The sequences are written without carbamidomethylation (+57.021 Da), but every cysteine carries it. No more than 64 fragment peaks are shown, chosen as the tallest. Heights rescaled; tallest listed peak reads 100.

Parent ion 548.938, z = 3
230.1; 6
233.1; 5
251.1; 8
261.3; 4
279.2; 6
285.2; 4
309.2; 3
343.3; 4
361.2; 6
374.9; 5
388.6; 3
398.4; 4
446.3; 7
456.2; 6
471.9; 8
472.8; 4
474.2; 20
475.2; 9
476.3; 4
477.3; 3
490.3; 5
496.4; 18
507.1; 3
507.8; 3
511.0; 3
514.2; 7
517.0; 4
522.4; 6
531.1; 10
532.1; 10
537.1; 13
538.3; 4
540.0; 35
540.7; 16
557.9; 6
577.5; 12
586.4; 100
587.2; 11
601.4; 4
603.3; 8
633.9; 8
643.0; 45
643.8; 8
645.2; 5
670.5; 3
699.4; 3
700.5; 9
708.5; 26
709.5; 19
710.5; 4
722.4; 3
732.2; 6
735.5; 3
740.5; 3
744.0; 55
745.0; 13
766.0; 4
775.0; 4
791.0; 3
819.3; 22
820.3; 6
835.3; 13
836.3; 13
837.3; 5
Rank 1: SAAMLGTAEEHTALSR
ID confidence: 99%
Modified residues: none | Cleavages seen: 6 of 15 | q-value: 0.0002 | Stretches of unproven order: S1-A2, T7-T12, A13-R16
Annotation: 230.1 is b3; 361.2 is b4; 446.3 is y4; 456.2 is b5-18; 474.2 is b5; 475.2 is b5 13C; 496.4 is y14^3+; 531.1 is b6; 540.7 is b11-18^2+; 557.9 is y10^2+; 577.5 is y11-18^2+; 586.4 is y11^2+; 633.9 is y12-18^2+; 643.0 is y12^2+; 708.5 is y13^2+; 744.0 is y14^2+

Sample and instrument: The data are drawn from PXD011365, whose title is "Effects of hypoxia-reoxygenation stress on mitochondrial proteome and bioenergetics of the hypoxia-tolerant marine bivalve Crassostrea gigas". The biological material was derived from Magallana gigas. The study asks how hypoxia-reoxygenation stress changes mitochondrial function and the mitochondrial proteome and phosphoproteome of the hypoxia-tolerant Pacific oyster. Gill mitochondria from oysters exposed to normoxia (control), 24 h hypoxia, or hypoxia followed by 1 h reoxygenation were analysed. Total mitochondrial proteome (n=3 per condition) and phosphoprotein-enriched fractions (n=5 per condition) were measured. Recorded for this sample: material: gill mitochondria; extract: phosphoprotein-enriched mitochondrial proteins. Protease: trypsin. MS2 resolution: low (0.5 m/z tolerance).